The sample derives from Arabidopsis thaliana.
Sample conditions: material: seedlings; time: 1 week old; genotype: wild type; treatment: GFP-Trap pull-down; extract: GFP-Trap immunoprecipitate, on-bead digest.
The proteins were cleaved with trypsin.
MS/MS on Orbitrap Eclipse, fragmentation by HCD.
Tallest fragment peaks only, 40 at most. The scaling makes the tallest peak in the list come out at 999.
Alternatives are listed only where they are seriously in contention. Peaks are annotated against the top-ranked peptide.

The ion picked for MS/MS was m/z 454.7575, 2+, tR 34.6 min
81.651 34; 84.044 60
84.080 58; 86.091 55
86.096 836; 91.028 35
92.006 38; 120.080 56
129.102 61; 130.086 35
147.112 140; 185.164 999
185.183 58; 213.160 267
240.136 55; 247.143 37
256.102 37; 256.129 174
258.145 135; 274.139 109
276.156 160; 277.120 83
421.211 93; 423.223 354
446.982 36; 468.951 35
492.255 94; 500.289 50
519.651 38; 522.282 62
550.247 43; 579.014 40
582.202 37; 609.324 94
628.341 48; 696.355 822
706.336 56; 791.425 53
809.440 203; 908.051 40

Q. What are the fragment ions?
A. 147.11 = y1 +K, 276.16 = y2 +E, 423.22 = y3 +F, 609.32 = y5 +SV, 696.36 = y6 +S, 809.44 = y7 +L, 213.16 = b2 +VL, 129.10 = y1-H2O, 130.09 = y1-NH3, 258.15 = y2-H2O, 791.43 = y7-H2O, 185.16 = a2, 247.14 = internal-VF, 256.13 = internal-SSV-H2O, 274.14 = internal-SSV, 277.12 = internal-FE, 421.21 = internal-SSVF, 84.04 = immonium E-H2O, 84.08 = immonium K-NH3, 86.10 = immonium L/I, 120.08 = immonium F

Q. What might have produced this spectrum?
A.
1) VLSSVFEK	very strong, 99%

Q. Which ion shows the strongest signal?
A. m/z 185.164 corresponds to a2, i.e. the first 2 residues (VL), charge 1+, minus CO.

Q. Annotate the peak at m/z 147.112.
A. The peak at m/z 147.112 belongs to y1, i.e. the last residue (K), charge 1+.

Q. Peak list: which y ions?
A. y1, y2, y3, y5, y6 and y7.

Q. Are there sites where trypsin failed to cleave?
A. No, none.